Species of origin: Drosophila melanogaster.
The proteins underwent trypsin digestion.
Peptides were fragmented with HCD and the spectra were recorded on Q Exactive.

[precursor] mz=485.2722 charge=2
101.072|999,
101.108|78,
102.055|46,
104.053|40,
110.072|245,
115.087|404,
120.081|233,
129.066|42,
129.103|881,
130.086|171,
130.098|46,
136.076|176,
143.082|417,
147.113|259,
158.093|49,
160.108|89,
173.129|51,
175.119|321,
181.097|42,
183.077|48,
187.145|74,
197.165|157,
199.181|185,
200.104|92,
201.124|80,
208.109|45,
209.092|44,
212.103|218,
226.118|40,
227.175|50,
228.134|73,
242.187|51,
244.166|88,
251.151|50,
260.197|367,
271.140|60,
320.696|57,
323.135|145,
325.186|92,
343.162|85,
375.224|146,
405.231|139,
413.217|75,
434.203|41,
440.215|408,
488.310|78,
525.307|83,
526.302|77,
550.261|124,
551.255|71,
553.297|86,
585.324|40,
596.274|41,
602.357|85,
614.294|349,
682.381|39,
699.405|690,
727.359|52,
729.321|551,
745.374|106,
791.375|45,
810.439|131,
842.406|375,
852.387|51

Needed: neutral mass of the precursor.
968.530 Da = 2 × (m/z − 1.00728).

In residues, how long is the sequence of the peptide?
Its length is 9 residues.

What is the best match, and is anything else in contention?
1) AAQPNLDLK: 99%

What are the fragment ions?
* 101.072 = Imm-Q
* 129.103 = y1-H2O
* 699.405 = y6
* 143.082 = b2
* 440.215 = PNLD internal
* 115.087 = a2
* 260.197 = y2
* 147.113 = y1
* 130.086 = y1-NH3
* 375.224 = y3
* 405.231 = y7-H2O++
* 810.439 = y7-NH3
* 325.186 = PNL internal
* 553.297 = PNLDL internal
* 602.357 = y5
* 343.162 = NLD internal
* 101.108 = Imm-K
* 488.310 = y4
* 271.140 = b3
* 242.187 = y2-H2O
* 585.324 = y5-NH3
* 682.381 = y6-NH3

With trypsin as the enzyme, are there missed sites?
It has none.

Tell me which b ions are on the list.
b2 and b3.

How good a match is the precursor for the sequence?
The theoretical m/z is 485.2718, which gives an error of +0.8 ppm.

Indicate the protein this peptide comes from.
Peptidyl-prolyl cis-trans isomerase (CG11777-RA, B6IDS9), residues 111 to 119; it is shared, with other genes numbering 1.